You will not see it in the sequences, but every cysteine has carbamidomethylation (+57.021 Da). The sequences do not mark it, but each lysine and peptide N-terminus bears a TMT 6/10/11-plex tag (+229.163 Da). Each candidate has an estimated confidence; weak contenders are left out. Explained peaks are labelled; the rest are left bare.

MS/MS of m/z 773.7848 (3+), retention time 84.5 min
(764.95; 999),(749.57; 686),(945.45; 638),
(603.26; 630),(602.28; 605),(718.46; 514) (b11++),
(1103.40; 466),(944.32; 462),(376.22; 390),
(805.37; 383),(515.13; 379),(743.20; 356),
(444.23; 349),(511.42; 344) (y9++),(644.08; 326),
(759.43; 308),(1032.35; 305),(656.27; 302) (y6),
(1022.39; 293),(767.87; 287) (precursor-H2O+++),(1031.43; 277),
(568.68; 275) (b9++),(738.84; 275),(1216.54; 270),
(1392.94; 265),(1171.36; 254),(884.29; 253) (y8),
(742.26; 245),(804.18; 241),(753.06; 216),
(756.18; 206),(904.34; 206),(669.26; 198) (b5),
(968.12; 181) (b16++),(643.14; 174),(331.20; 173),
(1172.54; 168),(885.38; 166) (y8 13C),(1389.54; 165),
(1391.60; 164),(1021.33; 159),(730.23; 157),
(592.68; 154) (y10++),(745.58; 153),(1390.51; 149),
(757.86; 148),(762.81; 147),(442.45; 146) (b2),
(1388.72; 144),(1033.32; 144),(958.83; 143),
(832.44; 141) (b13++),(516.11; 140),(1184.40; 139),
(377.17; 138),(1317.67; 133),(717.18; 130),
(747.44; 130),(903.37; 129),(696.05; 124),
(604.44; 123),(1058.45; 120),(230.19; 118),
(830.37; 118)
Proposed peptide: LVIGGPQQLYHLDATVPLR (90%)
Chemical formula: C104[13C]4H176N27[15N]O28
Theoretical neutral mass: 2318.3313 Da
Matched intensity: 18%
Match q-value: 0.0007
Protein match: PIH1 domain-containing protein 1 (Pih1d1, Q9CQJ2)
Position in protein: 244-262
Precursor neutral mass: 2318.333 Da
Residues whose order the peaks leave open: L1-V2, I3-G5, P6-L9, L12-D13, A14-V16, P17-R19

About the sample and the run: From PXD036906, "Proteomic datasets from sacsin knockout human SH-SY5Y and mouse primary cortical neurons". The sample under study is from Mus musculus. Digestion enzyme: trypsin. Precursors were fragmented using CID. The fragment scans are low resolution (about ±0.5 m/z).